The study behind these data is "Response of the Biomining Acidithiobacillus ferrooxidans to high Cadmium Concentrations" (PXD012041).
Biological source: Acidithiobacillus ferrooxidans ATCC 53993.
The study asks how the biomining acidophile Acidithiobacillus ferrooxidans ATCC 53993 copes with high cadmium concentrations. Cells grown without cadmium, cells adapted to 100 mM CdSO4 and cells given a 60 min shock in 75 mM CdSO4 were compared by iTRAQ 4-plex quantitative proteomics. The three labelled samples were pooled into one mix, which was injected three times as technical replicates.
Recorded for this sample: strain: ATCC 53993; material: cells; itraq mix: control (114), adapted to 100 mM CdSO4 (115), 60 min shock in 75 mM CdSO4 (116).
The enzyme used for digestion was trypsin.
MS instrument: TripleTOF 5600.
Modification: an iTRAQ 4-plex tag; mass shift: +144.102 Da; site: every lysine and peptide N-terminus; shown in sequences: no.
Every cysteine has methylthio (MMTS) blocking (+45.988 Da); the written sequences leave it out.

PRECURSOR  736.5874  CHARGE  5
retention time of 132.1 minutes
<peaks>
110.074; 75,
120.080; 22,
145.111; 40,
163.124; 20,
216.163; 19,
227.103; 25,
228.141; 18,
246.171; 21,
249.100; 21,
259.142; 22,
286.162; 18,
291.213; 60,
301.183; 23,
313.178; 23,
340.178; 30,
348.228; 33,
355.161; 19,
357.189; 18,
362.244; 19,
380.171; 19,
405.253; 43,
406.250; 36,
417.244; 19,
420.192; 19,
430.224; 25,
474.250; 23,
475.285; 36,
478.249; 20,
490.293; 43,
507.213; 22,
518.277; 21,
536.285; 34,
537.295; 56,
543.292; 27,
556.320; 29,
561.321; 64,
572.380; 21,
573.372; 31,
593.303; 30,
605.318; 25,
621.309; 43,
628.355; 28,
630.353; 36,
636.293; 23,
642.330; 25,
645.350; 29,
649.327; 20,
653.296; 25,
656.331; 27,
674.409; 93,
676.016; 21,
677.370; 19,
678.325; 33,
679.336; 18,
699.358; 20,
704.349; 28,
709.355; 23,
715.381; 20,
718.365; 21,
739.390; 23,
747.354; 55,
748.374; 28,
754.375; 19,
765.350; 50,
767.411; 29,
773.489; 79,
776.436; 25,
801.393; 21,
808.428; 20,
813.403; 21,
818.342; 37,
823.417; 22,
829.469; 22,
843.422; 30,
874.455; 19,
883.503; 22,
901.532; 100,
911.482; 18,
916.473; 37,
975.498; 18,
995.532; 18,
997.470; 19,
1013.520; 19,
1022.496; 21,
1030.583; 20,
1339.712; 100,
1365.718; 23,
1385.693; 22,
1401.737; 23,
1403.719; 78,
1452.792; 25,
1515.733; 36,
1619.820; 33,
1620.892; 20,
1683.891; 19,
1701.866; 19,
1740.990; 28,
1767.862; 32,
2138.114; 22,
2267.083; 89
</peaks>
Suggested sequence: KRGPGQM[Oxidation]TGADIVSEHGIEVANPEQVIATLTR - 0.90
Chemical formula: C151[13C]6H264N46[15N]2O51S
Error: -10.8 ppm
Source protein: DNA-directed RNA polymerase subunit alpha (rpoA, A0A2W1K6M9)
Protein's organism: Acidithiobacillus ferrooxidans
Order taken from the database: K1-D11, I12-V13, S14-E15, H16-G17, I18-P23, T29-R32
Assignments: {"y8": 901.532, "y6": 674.409, "y7": 773.489, "b11": 1403.719, "H immonium": 110.074, "y5": 561.321, "y4": 490.293, "b15^2": 916.473, "y2-NH3": 259.142, "b11-H2O": 1385.693, "b17^3": 676.016, "b13^2": 808.428, "y9": 1030.583, "b17^2": 1013.520}